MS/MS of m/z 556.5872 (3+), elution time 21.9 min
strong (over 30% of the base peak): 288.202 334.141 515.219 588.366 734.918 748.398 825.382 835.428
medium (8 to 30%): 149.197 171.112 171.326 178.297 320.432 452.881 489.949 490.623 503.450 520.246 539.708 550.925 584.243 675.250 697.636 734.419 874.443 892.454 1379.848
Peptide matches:
1. RQDDC(+57.02)TGSC(+57.02)SVALAK (90%)
Elemental formula: C64H110N22O26S2
Monoisotopic mass: 1666.7403 Da
Neutral mass: 1666.740 Da
Order taken from the database: R1-D4, S10-K15
Marked peaks: y8 (835.43), y7 (748.40), y6 (588.37), b4 (515.22), b5 (675.25), y9 (892.45), y9-H2O (874.44)

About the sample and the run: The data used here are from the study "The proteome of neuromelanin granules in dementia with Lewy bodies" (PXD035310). Source species: Homo sapiens. Peptides were generated by digestion with trypsin. MS2 spectra: HCD, acquired on Orbitrap Fusion Lumos.